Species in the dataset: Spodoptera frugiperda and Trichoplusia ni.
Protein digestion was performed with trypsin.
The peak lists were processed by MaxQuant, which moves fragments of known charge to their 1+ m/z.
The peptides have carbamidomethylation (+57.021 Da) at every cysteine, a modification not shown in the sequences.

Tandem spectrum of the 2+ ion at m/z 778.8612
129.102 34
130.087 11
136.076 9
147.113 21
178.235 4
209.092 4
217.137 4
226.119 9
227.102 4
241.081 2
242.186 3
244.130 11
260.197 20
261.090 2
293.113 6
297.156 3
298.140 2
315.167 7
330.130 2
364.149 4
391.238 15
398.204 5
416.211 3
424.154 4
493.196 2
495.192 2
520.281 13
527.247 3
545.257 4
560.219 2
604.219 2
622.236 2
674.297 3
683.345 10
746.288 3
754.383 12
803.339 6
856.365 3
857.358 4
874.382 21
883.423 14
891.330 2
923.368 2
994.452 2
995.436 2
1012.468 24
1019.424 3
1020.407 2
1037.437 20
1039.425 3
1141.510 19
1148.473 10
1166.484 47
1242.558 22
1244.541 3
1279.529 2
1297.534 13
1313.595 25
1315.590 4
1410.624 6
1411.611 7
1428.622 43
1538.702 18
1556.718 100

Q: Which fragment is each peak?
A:
mz,ion
147.113,y1
260.197,y2
391.238,y3
520.281,y4
683.345,y5
754.383,y6
883.423,y7
1012.468,y8
1141.510,y9
1242.558,y10
1313.595,y11
1428.622,y12
244.130,b2
315.167,b3
416.211,b4
545.257,b5
674.297,b6
803.339,b7
874.382,b8
1037.437,b9
1166.484,b10
1297.534,b11
1410.624,b12
129.102,y1-H2O
130.087,y1-NH3
242.186,y2-H2O
994.452,y8-H2O
995.436,y8-NH3
226.119,b2-H2O
227.102,b2-NH3
297.156,b3-H2O
298.140,b3-NH3
398.204,b4-H2O
527.247,b5-H2O
856.365,b8-H2O
857.358,b8-NH3
1019.424,b9-H2O
1020.407,b9-NH3
1148.473,b10-H2O
1279.529,b11-H2O
1556.718,p
261.090,int. EM
293.113,int. YE
330.130,int. EEA
364.149,int. EAY
424.154,int. YEM
493.196,int. EEAY
495.192,int. AYEM
136.076,immonium Y

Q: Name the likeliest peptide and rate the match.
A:
#1 KDATEEEAYEMLK - 99%

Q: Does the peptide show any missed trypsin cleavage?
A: Cleavage was missed after K1, for a total of 1.